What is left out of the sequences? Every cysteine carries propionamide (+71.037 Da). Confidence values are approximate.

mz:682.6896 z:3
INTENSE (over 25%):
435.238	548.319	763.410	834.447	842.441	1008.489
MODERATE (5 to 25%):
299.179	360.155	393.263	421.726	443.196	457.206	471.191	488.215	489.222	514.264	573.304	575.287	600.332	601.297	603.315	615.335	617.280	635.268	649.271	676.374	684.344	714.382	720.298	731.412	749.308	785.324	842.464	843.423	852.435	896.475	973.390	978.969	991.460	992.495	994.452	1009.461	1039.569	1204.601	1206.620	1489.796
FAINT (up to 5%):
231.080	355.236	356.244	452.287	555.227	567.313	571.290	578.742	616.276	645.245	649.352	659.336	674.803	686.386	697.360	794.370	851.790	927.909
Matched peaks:
355.24	b3
360.16	PDF internal
435.24	y3
452.29	b4
488.22	QPDF internal
548.32	y4
567.31	b5
676.37	y5
686.39	a6
697.36	b6-NH3
714.38	b6
763.41	y6
834.45	y7
842.44	b7
991.46	y8-NH3
1008.49	y8
Likeliest peptide: LLQPDFQPVCASQLYPR
Posterior probability: 99%
Modified residues: only the fixed ones | Elemental formula: C93H144N24O26S | Theoretical neutral mass: 2045.0404 Da | Precursor mass error: +3.2 ppm | Matched intensity: 51% | Backbone bonds with an ion: 11 of 16 | Taxon: Homo sapiens | Observed mass: 2045.047 Da | Residues the ladder does not order: L1-Q3, P8-V9, Y15-R17

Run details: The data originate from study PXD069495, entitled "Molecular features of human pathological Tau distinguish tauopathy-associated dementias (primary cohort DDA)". The sample originates from Homo sapiens. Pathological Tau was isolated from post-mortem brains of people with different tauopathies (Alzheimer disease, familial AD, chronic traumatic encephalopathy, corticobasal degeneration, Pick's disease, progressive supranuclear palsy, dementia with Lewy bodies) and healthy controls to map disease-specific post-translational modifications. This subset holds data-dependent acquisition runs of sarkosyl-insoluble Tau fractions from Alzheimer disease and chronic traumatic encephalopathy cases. Sample conditions: material: cerebral cortex; clinical group: chronic traumatic encephalopathy; extract: sarkosyl-insoluble fraction. Protease for the digest: trypsin. The data come from timsTOF Pro.